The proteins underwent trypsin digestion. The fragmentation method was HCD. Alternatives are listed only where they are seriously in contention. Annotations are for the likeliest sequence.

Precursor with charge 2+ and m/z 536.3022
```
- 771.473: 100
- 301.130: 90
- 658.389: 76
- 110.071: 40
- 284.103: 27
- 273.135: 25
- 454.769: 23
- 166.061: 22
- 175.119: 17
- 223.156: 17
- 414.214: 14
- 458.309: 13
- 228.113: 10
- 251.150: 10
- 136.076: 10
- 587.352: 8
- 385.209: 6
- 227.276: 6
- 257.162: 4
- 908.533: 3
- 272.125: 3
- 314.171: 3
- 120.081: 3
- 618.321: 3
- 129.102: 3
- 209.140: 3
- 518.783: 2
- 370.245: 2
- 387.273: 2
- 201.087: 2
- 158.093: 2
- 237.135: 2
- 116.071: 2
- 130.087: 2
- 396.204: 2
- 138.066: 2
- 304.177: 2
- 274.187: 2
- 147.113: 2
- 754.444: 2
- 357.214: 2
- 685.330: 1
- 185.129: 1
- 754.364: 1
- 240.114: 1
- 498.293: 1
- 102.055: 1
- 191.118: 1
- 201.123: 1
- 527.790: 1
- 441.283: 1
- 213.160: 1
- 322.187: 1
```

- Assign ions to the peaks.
  175.119  y1 +R
274.187  y2 +V
387.273  y3 +L
458.309  y4 +A
587.352  y5 +E
658.389  y6 +A
771.473  y7 +I
908.533  y8 +H
454.769  y8^2
301.130  b2 +YH
414.214  b3 +I
685.330  b6 +AEA
158.093  y1-NH3
257.162  y2-NH3
370.245  y3-NH3
441.283  y4-NH3
754.444  y7-NH3
396.204  b3-H2O
273.135  a2
527.790  p-NH3^2
185.129  int IA
201.087  int AE
213.160  int LV
223.156  int HI-CO
251.150  int HI
272.125  int AEA
314.171  int IAE
322.187  int HIA
385.209  int IAEA
102.055  imm E
110.071  imm H
136.076  imm Y

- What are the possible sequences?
  YHIAEALVR
Certainty: confident

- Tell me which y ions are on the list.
  y1, y2, y3, y4, y5, y6, y7 and y8.

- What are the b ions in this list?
  b2, b3 and b6.

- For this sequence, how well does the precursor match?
  The calculated m/z is 536.3009, so the error is +2.4 ppm.